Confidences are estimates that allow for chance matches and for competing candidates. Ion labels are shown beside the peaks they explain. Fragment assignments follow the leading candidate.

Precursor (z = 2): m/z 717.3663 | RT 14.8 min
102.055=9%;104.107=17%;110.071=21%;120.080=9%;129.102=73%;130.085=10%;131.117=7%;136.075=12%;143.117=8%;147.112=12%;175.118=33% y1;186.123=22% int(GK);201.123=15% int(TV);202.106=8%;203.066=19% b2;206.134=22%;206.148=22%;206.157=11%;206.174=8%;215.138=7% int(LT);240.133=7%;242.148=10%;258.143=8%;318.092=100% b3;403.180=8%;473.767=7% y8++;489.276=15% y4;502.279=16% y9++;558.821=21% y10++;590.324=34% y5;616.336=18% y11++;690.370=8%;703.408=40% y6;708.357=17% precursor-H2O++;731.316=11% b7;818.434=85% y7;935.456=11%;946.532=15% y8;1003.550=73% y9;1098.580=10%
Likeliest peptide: SDDLGKDLTTVNR
ID confidence: confident, 99%
Other contenders: none in contention
Mods: none; Monoisotopic mass: 1432.7158 Da; Error: +1.6 ppm; Matched intensity: 64%; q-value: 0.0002; From protein: Spectrin beta chain, erythrocytic (Sptb, P15508); Observed mass: 1432.718 Da; Order taken from the database: S1-D2, T10-N12

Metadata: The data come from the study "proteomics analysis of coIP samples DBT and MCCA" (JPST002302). The sample under study is from Mus musculus. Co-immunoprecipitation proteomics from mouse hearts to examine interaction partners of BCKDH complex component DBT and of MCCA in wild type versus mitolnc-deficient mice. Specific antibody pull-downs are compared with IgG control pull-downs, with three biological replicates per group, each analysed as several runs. Digestion was done with trypsin. Instrument: Q Exactive; fragmentation: HCD.